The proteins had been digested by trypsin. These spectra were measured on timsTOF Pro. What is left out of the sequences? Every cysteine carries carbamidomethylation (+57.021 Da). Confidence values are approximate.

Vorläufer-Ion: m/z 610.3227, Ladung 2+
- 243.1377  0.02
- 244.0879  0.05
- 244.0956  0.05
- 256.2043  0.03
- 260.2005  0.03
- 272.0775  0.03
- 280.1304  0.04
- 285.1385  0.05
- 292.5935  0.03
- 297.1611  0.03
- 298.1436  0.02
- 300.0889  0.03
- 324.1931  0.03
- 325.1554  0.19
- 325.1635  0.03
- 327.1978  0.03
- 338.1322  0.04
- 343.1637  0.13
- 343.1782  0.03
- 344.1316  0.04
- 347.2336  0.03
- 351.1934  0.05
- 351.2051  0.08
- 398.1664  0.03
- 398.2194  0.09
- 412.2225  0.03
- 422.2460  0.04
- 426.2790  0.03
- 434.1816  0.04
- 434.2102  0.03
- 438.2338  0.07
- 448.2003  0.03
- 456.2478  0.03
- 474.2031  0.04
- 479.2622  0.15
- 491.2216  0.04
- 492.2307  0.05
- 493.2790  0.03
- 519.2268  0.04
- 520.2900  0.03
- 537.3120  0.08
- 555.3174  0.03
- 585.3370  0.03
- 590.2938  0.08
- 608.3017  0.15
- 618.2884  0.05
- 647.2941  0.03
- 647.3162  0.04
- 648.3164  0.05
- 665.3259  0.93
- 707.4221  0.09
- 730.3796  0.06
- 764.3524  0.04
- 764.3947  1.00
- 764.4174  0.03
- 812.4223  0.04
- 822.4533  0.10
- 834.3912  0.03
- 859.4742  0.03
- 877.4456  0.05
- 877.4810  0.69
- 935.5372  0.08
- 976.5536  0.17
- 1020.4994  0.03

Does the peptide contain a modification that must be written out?
The answer is no.

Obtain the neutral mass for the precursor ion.
1218.631 Da, found by subtracting 1.00728 from the m/z and multiplying the difference by 2.

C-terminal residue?
Residue: lysine (K).

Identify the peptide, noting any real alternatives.
  ENVLVGEGAGFK, probability 99%

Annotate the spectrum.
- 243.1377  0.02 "?"
- 244.0879  0.05 "?"
- 244.0956  0.05 "b2"
- 256.2043  0.03 "?"
- 260.2005  0.03 "?"
- 272.0775  0.03 "?"
- 280.1304  0.04 "?"
- 285.1385  0.05 "?"
- 292.5935  0.03 "?"
- 297.1611  0.03 "?"
- 298.1436  0.02 "?"
- 300.0889  0.03 "?"
- 324.1931  0.03 "?"
- 325.1554  0.19 "b3-H2O"
- 325.1635  0.03 "?"
- 327.1978  0.03 "?"
- 338.1322  0.04 "?"
- 343.1637  0.13 "b3"
- 343.1782  0.03 "?"
- 344.1316  0.04 "?"
- 347.2336  0.03 "?"
- 351.1934  0.05 "?"
- 351.2051  0.08 "y3"
- 398.1664  0.03 "?"
- 398.2194  0.09 "?"
- 412.2225  0.03 "?"
- 422.2460  0.04 "y4"
- 426.2790  0.03 "?"
- 434.1816  0.04 "?"
- 434.2102  0.03 "?"
- 438.2338  0.07 "b4-H2O"
- 448.2003  0.03 "?"
- 456.2478  0.03 "b4"
- 474.2031  0.04 "?"
- 479.2622  0.15 "y5"
- 491.2216  0.04 "?"
- 492.2307  0.05 "?"
- 493.2790  0.03 "?"
- 519.2268  0.04 "?"
- 520.2900  0.03 "?"
- 537.3120  0.08 "b5-H2O"
- 555.3174  0.03 "b5"
- 585.3370  0.03 "?"
- 590.2938  0.08 "y6-H2O"
- 608.3017  0.15 "y6"
- 618.2884  0.05 "?"
- 647.2941  0.03 "?"
- 647.3162  0.04 "y7-H2O"
- 648.3164  0.05 "?"
- 665.3259  0.93 "y7"
- 707.4221  0.09 "?"
- 730.3796  0.06 "?"
- 764.3524  0.04 "?"
- 764.3947  1.00 "y8"
- 764.4174  0.03 "?"
- 812.4223  0.04 "?"
- 822.4533  0.10 "?"
- 834.3912  0.03 "?"
- 859.4742  0.03 "y9-H2O"
- 877.4456  0.05 "?"
- 877.4810  0.69 "y9"
- 935.5372  0.08 "?"
- 976.5536  0.17 "y10"
- 1020.4994  0.03 "?"

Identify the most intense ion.
m/z 764.3947 is labelled y8, which refers to the last 8 residues (VGEGAGFK), charge 1+.

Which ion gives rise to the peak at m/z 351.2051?
The signal at m/z 351.2051 corresponds to y3, namely the last 3 residues (GFK), charge 1+.